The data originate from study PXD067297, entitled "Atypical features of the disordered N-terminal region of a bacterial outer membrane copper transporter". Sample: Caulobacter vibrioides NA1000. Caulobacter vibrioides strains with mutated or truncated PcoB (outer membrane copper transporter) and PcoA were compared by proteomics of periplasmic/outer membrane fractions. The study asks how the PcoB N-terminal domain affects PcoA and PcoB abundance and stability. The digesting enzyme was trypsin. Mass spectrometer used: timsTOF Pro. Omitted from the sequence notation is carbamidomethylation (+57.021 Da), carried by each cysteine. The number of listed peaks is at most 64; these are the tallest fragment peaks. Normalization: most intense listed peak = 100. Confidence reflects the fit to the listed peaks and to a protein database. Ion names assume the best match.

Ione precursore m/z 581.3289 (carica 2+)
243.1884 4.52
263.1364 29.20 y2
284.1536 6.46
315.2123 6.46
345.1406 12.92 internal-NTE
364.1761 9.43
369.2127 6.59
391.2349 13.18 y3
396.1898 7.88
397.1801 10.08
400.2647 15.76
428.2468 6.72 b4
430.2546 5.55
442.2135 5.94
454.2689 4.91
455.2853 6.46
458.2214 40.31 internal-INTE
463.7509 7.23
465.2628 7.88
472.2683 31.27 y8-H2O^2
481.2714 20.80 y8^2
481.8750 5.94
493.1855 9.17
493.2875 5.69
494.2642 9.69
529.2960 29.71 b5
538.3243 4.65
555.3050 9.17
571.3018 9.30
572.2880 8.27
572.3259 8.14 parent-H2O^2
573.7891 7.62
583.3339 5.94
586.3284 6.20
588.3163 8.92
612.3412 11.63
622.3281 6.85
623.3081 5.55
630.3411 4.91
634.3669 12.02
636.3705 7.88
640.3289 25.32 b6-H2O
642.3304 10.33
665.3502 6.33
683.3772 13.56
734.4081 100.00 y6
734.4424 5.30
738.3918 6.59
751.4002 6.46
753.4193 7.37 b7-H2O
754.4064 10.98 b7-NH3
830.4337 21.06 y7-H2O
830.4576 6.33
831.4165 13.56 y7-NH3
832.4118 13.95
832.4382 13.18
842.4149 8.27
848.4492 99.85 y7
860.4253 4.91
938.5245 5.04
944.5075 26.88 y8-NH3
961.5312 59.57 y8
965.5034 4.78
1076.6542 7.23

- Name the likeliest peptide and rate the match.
  SLINTEIKPF
Match confidence: 0.99

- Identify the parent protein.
  Alkyl hydroperoxide reductase C (CCNA_03012, A0A0H3CDP2), residues 2 to 11.

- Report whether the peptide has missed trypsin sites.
  There are none.

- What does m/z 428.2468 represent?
  The ion b4 accounts for m/z 428.2468: the first 4 residues (SLIN), charge 1+.